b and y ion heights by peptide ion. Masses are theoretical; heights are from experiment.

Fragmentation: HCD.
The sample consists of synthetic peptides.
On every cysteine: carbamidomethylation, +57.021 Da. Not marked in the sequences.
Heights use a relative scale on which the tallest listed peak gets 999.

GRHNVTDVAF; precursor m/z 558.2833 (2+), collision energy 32
166.086 210 y1
214.130 10 b2
237.123 130 y2
282.654 90 b5^2+
333.178 50 b6^2+
351.189 20 b3
390.691 999 b7^2+
440.225 210 b8^2+
465.232 40 b4
475.744 60 b9^2+
564.300 70 b5
665.348 30 b6
780.375 529 b7
879.443 120 b8
950.480 80 b9

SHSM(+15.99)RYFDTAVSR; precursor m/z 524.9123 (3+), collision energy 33
175.119 89 y1
225.098 999 b2
262.151 36 y2
308.137 18 b5^2+
312.130 71 b3
361.219 107 y3
389.669 54 b6^2+
432.257 161 y4
463.203 36 b7^2+
520.716 89 b8^2+
533.304 464 y5
557.786 54 y9^2+
571.240 36 b9^2+
606.759 36 b10^2+
631.303 161 y10^2+
648.331 232 y6
674.819 999 y11^2+
795.400 71 y7
958.463 54 y8

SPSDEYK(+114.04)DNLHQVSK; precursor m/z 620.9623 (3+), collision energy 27
147.113 82 y1
185.092 268 b2
234.145 165 y2
272.124 51 b3
299.669 31 y5^2+
333.213 62 y3
356.211 21 y6^2+
387.151 72 b4
413.233 72 y7^2+
461.272 93 y4
470.746 31 y8^2+
516.194 41 b5
591.815 124 y9^2+
598.331 185 y5
632.278 31 b10^2+
673.347 196 y10^2+
679.257 21 b6
700.807 31 b11^2+
711.415 41 y6
737.868 154 y11^2+
764.837 51 b12^2+
795.381 288 y12^2+
814.371 51 b13^2+
825.458 62 y7
838.897 999 y13^2+
857.887 51 b14^2+
887.424 103 y14^2+
940.485 103 y8
1036.422 21 b8
1182.623 41 y9
1263.549 21 b10

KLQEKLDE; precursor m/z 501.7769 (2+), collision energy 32
148.060 459 y1
242.186 270 b2
263.087 999 y2
370.245 189 b3
370.737 135 b6^2+
376.171 81 y3
428.250 864 b7^2+
499.287 621 b4
504.266 540 y4
627.382 432 b5
633.309 486 y5
740.466 351 b6
761.368 648 y6
855.493 189 b7
874.452 810 y7

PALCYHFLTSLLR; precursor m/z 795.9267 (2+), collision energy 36
169.097 899 b2
175.119 310 y1
282.181 370 b3
288.203 50 y2
401.287 50 y3
442.212 240 b4
488.319 150 y4
493.793 190 y8^2+
575.324 40 y9^2+
589.367 290 y5
605.275 70 b5
655.340 190 y10^2+
702.451 609 y6
711.882 160 y11^2+
742.334 160 b6
747.400 100 y12^2+
849.519 999 y7
889.403 90 b7
986.578 979 y8
1002.487 40 b8
1149.641 569 y9
1190.566 10 b10
1309.672 420 y10
1422.756 120 y11
1493.793 60 y12

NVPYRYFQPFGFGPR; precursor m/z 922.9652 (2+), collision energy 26
175.119 122 y1
214.119 536 b2
272.172 146 y2
329.193 146 y3
630.336 463 b5
777.404 999 y7
816.410 755 y13^2+
905.463 804 y8
940.468 195 b7
1052.531 244 y9
1068.526 779 b8
1215.595 439 y10
1516.737 171 b12

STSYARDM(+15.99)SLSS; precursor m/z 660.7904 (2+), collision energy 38
106.050 330 y1
189.087 709 b2
193.082 999 y2
276.119 40 b3
464.695 30 b8^2+
666.321 100 b6
781.348 230 b7
811.361 80 y7
882.399 210 y8
928.383 140 b8
1015.415 430 b9
1045.462 90 y9
1128.499 120 b10
1132.494 170 y10

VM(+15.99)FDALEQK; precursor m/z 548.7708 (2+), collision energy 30
147.113 150 y1
247.111 350 b2
275.171 140 y2
394.180 20 b3
404.214 100 y3
499.237 160 y8^2+
588.335 140 y5
703.362 230 y6
850.430 999 y7
997.466 180 y8

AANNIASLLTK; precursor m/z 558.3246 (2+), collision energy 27
143.081 120 b2
147.113 40 y1
248.160 110 y2
257.124 60 b3
361.245 70 y3
371.167 130 b4
474.329 40 y4
484.251 160 b5
487.287 60 y9^2+
522.806 20 y10^2+
555.289 10 b6
561.361 190 y5
632.398 999 y6
745.482 210 y7
859.525 160 y8
973.568 140 y9

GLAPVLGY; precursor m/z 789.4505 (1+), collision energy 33
171.113 200 b2
182.081 240 y1
239.103 150 y2
242.150 250 b3
339.203 300 b4
352.187 559 y3
438.271 789 b5
451.255 80 y4
548.308 999 y5
551.355 210 b6
619.345 90 y6

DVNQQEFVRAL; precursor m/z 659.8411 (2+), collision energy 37
132.102 70 y1
203.139 130 y2
215.103 400 b2
329.146 220 b3
359.240 999 y3
457.204 130 b4
458.309 480 y4
605.377 839 y5
734.420 919 y6
862.478 839 y7
990.537 340 y8
1104.580 400 y9
1116.543 50 b9

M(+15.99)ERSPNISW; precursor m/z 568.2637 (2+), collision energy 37
205.097 649 y1
277.085 30 b2
292.129 529 y2
366.161 150 b6^2+
422.703 40 b7^2+
433.186 50 b3
466.219 20 b8^2+
520.218 70 b4
731.314 999 b6
844.398 190 b7
859.442 130 y7
931.430 170 b8
988.485 20 y8

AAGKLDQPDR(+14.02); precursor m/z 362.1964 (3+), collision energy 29
143.081 320 b2
189.135 769 y1
201.111 140 y3^2+
304.162 140 y2
328.198 30 b4
401.214 999 y3
443.243 180 y7^2+
471.754 230 y8^2+
507.272 190 y9^2+
529.273 659 y4
556.309 90 b6
644.300 829 y5
757.384 989 y6